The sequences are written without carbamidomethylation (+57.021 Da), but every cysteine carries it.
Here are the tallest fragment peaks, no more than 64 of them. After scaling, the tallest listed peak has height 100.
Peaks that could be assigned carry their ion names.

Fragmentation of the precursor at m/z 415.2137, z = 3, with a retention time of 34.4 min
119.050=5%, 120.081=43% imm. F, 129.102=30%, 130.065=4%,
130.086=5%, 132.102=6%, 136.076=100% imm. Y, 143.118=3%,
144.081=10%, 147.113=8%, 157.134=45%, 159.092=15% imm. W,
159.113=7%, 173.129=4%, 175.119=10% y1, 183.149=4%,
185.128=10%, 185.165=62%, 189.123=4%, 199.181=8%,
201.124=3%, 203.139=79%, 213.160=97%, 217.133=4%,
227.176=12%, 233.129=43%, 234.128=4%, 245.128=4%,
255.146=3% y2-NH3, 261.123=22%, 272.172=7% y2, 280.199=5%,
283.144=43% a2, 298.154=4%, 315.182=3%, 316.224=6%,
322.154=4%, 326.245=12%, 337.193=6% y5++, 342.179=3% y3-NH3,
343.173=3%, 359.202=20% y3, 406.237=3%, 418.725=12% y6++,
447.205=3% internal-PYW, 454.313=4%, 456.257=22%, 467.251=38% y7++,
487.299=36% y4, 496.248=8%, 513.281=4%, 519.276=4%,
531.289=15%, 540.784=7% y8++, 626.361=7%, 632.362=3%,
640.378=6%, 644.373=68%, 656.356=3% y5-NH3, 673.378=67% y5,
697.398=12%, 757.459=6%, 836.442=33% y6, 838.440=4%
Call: YFPYWKSPR
Confidence: 99%
Modified residues: none; Elemental formula: C63H82N14O13; Calculated monoisotopic mass: 1242.6186 Da; Share of listed intensity explained: 40%; Cleavages seen: 8 of 8; Neutral mass: 1242.619 Da

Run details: Experimental condition: run type: standard. The data were collected using HCD fragmentation. These are synthetic peptides, not a digest.